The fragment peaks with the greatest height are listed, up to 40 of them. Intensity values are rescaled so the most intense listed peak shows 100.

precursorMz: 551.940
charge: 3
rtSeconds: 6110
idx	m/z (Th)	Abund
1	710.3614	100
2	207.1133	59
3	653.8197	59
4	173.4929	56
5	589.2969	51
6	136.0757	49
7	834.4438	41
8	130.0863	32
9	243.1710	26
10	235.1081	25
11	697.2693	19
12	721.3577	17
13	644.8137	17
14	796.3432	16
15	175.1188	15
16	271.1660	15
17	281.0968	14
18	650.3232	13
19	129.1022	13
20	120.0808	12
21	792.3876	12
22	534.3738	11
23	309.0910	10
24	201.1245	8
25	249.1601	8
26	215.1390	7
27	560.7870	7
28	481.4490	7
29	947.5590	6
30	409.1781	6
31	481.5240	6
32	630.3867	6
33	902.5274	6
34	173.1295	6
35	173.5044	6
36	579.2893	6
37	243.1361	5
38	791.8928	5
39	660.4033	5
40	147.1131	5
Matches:
* AYLEGTC[Carboxymethyl]VEWLRR (confidence 99%)
Mods: carboxymethylation on C7 | Chemical formula: C73H112N20O22S | Calculated mass: 1652.7981 Da | Protein: HLA class I histocompatibility antigen, C alpha chain (HLA-C, P10321) | Residues: 182-194 | Observed mass: 1652.798 Da | Residues whose order the peaks leave open: T6-E9, W10-R12
Identified fragments:
y(11)(2+)	710.3614
a(2)	207.1133
y(10)(2+)	653.8197
y(9)(2+)	589.2969
imm. Y	136.0757
b(2)	235.1081
y(10)-H2O(2+)	644.8137
y(1)	175.1188
LE-CO internal	215.1390
y(8)(2+)	560.7870
y(4)	630.3867
LE internal	243.1361
y(12)(2+)	791.8928

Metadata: Sample organism: Homo sapiens. Sample details: material: immortalized podocytes, streptavidin pulldown; treatment: BioID bait Cdc42; genotype: wild type. The proteins had been digested by trypsin. The spectra were recorded on Orbitrap Fusion.